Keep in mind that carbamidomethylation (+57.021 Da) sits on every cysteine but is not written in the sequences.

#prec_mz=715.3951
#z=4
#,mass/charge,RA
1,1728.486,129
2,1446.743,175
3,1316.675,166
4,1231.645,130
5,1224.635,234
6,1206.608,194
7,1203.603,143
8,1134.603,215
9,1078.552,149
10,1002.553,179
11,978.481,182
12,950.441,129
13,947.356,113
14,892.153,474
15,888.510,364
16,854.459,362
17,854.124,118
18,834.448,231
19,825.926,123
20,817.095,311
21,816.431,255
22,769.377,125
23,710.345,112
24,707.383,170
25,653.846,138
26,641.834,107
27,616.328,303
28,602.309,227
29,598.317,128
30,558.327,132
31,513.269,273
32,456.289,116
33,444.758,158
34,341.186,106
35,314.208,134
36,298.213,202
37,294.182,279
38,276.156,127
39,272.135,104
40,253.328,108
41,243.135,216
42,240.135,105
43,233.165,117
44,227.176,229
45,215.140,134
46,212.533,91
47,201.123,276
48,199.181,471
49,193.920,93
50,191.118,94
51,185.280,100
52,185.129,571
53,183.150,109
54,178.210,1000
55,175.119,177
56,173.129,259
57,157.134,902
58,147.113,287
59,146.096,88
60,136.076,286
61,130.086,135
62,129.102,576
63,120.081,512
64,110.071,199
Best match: none found

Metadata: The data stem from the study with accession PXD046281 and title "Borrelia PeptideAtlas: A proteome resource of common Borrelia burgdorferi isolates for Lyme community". The biological source of the sample is Borreliella burgdorferi. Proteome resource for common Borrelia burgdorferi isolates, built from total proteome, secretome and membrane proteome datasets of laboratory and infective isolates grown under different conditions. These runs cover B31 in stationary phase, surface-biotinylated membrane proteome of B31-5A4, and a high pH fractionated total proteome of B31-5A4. Sample conditions: run type: fraction series; strain: B31-5A4; extract: total proteome, high pH reversed-phase fractionation; fraction: fraction 12.